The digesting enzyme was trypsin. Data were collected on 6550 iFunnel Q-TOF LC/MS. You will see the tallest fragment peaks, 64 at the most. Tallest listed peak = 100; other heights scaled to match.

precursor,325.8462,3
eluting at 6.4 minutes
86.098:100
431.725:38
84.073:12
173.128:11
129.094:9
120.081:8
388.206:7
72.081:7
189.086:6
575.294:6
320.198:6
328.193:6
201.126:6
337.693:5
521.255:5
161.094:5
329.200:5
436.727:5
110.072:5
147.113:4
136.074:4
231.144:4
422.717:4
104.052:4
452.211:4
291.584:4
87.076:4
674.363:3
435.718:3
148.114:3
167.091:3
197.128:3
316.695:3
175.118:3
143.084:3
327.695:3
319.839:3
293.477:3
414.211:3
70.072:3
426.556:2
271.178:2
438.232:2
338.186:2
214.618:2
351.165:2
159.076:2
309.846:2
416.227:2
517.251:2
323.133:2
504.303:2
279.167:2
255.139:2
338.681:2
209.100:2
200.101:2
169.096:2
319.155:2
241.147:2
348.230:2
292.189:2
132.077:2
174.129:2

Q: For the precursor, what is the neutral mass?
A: Neutral mass = 3 × (m/z − 1.00728) = 974.517 Da.

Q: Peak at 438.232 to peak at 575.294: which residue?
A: The gap amounts to 137.062; the matching residue is histidine (H) at residue mass 137.059.

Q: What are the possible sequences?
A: ISTVHAGYK
Chance of being right: 99%
Lower-ranked matches: nothing close

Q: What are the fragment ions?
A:
- y1, 147.11
- y4, 438.23
- y5, 575.29
- y6, 674.36
- y7^2, 388.21
- y8^2, 431.73
- b2, 201.13
- y8-H2O^2, 422.72
- a2, 173.13
- int ST-CO, 161.09
- int ST, 189.09
- imm. V, 72.08
- imm. L/I, 86.10
- imm. H, 110.07
- imm. Y, 136.07
- a2 M+1, 174.13

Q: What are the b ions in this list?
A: b2.